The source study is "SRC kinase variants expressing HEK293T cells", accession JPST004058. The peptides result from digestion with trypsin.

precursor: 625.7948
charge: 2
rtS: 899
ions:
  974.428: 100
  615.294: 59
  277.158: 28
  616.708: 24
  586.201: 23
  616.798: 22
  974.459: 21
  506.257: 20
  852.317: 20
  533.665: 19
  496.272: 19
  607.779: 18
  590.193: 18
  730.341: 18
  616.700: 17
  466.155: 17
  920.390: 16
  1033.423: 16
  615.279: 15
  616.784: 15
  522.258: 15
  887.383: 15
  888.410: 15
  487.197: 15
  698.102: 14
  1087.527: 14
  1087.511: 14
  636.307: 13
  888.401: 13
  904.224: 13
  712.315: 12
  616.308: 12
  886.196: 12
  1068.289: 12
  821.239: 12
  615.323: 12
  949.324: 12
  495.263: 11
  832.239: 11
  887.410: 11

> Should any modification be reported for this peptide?
Nope.

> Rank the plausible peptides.
YLSSANPNDNR
ID confidence: 99%
Other contenders: n/a

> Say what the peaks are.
{"615.279": "y5", "887.383": "y8 +SAN", "974.428": "y9 +S", "1087.511": "y10 +L", "277.158": "b2 +YL", "522.258": "b5 +SSA", "636.307": "b6 +N", "712.315": "y6-NH3", "616.784": "prec-H2O(2+)"}